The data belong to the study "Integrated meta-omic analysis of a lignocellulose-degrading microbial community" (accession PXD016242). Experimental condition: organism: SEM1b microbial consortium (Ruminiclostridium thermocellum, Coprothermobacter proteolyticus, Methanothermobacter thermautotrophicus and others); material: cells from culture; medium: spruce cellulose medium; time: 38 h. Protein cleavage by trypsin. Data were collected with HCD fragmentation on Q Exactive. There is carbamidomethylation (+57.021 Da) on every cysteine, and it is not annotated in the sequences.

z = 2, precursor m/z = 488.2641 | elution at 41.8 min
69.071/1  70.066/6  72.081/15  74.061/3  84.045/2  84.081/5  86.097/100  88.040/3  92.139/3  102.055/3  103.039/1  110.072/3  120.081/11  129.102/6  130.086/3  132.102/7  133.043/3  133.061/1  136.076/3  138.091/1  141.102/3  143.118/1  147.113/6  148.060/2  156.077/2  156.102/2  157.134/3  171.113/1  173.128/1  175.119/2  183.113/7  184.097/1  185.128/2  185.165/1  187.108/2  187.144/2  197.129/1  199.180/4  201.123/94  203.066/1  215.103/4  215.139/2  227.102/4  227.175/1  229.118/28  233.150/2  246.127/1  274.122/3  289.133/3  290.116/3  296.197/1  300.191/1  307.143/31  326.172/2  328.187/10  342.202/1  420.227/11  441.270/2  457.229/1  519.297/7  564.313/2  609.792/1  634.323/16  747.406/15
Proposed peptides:
- DLLDVICK: 0.99
Modified residues: only the fixed ones
Elemental formula: C42H74N10O14S
Calculated monoisotopic mass: 974.5107 Da
Mass error: +3.1 ppm
Backbone bonds with an ion: 6 of 7
From protein: AMP-dependent synthetase and ligase (Cthe_0551, A3DCV8)
Precursor neutral mass: 974.514 Da
Order not shown by the fragments: D1-L2
Peak assignments:
72.081	immonium V
84.081	immonium K-NH3
86.097	immonium L/I
88.040	a1
129.102	y1-H2O
130.086	y1-NH3
133.043	immonium C(cam)
147.113	y1
187.108	int. DV-CO
199.180	int. LL-CO
201.123	a2
215.103	int. DV
227.175	int. LL
229.118	b2
246.127	int. IC-CO
274.122	int. IC
289.133	y2-H2O
290.116	y2-NH3
307.143	y2
328.187	int. LDV
342.202	b3
420.227	y3
441.270	int. LLDV
457.229	b4
519.297	y4
634.323	y5
747.406	y6